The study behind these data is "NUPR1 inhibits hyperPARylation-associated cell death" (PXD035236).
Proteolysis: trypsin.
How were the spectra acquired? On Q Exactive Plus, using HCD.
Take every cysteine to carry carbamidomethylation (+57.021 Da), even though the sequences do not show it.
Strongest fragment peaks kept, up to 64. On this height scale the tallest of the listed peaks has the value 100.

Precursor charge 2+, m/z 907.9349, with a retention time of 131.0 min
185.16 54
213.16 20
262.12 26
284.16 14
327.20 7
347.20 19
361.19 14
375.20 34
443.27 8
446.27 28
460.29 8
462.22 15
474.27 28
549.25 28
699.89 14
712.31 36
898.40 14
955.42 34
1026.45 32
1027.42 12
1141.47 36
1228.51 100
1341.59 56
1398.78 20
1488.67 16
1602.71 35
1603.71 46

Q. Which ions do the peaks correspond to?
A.
1228.51,y11
1341.59,y12
185.16,a2
1603.71,y15 13C
712.31,y6
1141.47,y10
1602.71,y15
375.20,internal LGGF
955.42,y8
1026.45,y9
549.25,y5
474.27,b5
446.27,a5
262.12,internal GGF
213.16,b2
1488.67,y13
462.22,y4
898.40,y7
327.20,b4

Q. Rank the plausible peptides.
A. VLGGFLSDAGWYSDAEK
Estimated confidence: confident
Competing matches: none in contention